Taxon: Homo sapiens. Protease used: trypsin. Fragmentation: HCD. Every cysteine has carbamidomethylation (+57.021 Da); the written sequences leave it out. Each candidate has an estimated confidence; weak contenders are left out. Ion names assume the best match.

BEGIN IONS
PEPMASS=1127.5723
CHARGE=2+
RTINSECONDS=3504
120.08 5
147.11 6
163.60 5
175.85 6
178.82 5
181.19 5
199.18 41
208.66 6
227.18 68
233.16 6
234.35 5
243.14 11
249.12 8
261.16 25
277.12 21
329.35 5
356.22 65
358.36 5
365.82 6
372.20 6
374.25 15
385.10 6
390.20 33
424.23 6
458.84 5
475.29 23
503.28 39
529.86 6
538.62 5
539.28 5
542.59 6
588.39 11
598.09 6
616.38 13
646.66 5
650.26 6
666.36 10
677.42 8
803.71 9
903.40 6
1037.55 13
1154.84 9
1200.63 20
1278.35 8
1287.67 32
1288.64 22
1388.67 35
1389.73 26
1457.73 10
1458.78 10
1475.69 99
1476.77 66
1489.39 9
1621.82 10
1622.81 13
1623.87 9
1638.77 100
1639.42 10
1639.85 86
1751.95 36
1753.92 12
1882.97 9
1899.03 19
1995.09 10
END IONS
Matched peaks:
147.11: y1+ +K
261.16: y2+ +N
374.25: y3+ +I
677.42: y5+ +RF
1388.67: y11+
1475.69: y12+ +S
1638.77: y13+ +Y
227.18: b2+ +IL
356.22: b3+ +E
503.28: b4+ +F
199.18: a2+
475.29: a4+
243.14: LE internal
249.12: EF-CO internal
277.12: EF internal
372.20: LEF-H2O internal
390.20: LEF internal
120.08: immonium F
Sequences that fit: {"ILEFLYSTSYNMDRFINK": 0.90}
Molecular formula: C104H156N24O30S
Calculated monoisotopic mass: 2253.1140 Da
Precursor mass error: +7.1 ppm
Share of listed intensity explained: 50%
Bond coverage: 10 of 17
Source protein: 11-beta-hydroxysteroid dehydrogenase 1 (HSD11B1, P28845)
Residues: 275-292
Species: Homo sapiens
Precursor neutral mass: 2253.130 Da